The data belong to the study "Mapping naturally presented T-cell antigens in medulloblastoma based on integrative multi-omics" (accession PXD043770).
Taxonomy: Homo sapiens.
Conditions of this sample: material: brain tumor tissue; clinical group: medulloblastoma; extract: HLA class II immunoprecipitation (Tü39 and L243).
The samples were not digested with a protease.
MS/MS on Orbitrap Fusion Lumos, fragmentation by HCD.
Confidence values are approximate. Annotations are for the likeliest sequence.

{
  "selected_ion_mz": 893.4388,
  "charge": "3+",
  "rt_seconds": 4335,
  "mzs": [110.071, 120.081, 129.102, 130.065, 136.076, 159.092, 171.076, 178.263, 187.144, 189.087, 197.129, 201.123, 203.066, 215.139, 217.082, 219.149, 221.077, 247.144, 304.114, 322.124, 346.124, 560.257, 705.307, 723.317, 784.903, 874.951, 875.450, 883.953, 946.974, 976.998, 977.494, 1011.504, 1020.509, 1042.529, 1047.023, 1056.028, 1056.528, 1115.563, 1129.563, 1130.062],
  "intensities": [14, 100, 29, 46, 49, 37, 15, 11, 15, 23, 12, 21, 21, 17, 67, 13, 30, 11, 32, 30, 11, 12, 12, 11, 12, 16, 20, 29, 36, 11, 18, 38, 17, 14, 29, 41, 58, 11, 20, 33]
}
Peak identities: y(2) = 221.077, y(3) = 322.124, b(2) = 215.139, b(5) = 560.257, b(6) = 723.317, b(13)++ = 784.903, b(15)++ = 883.953, b(16)++ = 976.998, b(17)++ = 1020.509, b(18)++ = 1056.028, b(19)++ = 1129.563, y(2)-H2O = 203.066, y(3)-H2O = 304.114, b(2)-H2O = 197.129, b(6)-H2O = 705.307, b(15)-H2O++ = 874.951, b(17)-H2O++ = 1011.504, b(18)-H2O++ = 1047.023, a(2) = 187.144, internal TS-H2O = 171.076, internal TS = 189.087, internal VT = 201.123, internal DT = 217.082, internal FV-CO = 219.149, internal FV = 247.144, internal TED = 346.124, imm F = 120.081, imm Y = 136.076, imm W = 159.092, b(15)-H2O++ iso1 = 875.450, b(16)++ iso1 = 977.494, b(18)++ iso1 = 1056.528, b(19)++ iso1 = 1130.062
First choice: LTEDTYKPRIYTSPTWSAFVTDS
Certainty: near certain
Not ruled out: n/a
Chemical formula: C122H180N28O40 | Error: +1.3 ppm | Intensity explained: 85% | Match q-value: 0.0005 | Protein: Galectin-3-binding protein (LGALS3BP, Q08380) | Taxon: Homo sapiens | Measured neutral mass: 2677.295 Da | Order not fixed by the main ion series: L1-T2, E3-T5, K7-S13, P14-T15, D22-S23